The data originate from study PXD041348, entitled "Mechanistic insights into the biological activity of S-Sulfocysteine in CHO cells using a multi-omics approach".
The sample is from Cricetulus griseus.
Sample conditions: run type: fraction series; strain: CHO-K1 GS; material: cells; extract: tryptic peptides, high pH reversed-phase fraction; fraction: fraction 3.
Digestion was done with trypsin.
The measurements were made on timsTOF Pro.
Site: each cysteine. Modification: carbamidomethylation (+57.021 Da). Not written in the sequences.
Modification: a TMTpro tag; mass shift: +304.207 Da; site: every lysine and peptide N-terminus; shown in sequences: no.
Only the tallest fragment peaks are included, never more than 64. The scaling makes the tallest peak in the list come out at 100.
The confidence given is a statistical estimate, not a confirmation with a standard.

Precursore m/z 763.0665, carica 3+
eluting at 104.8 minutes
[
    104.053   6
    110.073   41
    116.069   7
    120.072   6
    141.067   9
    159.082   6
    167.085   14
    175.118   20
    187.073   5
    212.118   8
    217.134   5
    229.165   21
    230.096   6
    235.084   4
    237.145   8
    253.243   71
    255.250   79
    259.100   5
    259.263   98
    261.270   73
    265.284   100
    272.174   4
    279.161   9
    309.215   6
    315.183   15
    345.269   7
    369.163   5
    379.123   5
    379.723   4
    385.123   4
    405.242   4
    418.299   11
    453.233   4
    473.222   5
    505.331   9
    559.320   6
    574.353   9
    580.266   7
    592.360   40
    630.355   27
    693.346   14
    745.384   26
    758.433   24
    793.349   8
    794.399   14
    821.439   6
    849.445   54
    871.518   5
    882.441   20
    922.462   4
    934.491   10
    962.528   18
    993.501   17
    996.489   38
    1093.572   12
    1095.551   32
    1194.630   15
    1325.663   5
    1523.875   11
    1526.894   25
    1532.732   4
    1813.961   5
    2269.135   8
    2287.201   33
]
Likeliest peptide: LSSPCIMVVNHDASSIPR
Assignment confidence: confident, 99%
Mods: only the fixed ones | Elemental formula: C91[13C]7H164N26[15N]2O30S2 | Theoretical neutral mass: 2286.1785 Da | Backbone bonds with an ion: 14 of 17 | Measured neutral mass: 2286.178 Da | Stretches of unproven order: P4-C5, S14-I16
Assigned peaks: 175.118 y(1)+ +R; 272.174 y(2)+ +P; 559.320 y(5)+ +SSI; 630.355 y(6)+ +A; 745.384 y(7)+ +D; 882.441 y(8)+ +H; 996.489 y(9)+ +N; 1095.551 y(10)+ +V; 1194.630 y(11)+ +V; 1325.663 y(12)+ +M; 418.299 b(1)+ +L; 505.331 b(2)+ +S; 592.360 b(3)+ +S; 849.445 b(5)+ +PC; 962.528 b(6)+ +I; 1093.572 b(7)+ +M; 574.353 b(3)-H2O+; 104.053 M immonium; 110.073 H immonium